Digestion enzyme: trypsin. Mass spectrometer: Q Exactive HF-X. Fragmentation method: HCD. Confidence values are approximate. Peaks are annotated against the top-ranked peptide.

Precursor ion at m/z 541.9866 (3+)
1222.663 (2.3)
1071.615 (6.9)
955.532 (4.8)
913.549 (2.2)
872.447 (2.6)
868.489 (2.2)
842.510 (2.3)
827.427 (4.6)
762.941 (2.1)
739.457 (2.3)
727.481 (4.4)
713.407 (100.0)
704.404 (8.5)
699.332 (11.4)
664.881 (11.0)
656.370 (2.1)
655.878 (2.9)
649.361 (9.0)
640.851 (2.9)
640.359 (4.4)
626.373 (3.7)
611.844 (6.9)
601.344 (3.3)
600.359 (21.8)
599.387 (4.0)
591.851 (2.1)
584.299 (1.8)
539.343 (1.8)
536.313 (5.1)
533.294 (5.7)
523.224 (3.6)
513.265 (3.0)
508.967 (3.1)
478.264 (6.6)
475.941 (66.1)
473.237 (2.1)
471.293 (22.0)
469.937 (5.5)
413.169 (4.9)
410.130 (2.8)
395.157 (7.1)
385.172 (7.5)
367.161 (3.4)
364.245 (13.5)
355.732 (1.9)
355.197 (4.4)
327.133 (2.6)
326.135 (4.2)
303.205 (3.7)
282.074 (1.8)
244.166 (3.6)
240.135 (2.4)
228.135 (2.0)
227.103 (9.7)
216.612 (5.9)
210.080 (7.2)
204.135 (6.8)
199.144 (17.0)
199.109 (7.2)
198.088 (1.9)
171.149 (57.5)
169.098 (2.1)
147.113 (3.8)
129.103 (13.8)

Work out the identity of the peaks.
y1 147.113
y2 204.135
y3 303.205
y5 471.293
y6 599.387
y7 727.481
y7^2 364.245
y8 842.510
y9 913.549
y11 1071.615
y11^2 536.313
y12^2 600.359
y13^2 664.881
y14^2 713.407
y14^3 475.941
y15^2 762.941
y15^3 508.967
b2 199.144
y1-H2O 129.103
y7-NH3^2 355.732
y12-NH3^2 591.851
y13-H2O^2 655.878
y13-NH3^2 656.370
y14-H2O^2 704.404
a2 171.149
int PA 169.098
int PE-CO 199.109
int PE 227.103
int AVG 228.135
int PEK 355.197
int PEKGT 513.265

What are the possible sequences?
VVPEKGTADKKPAVGK
ID confidence: almost certain, 99%
Close rivals: none close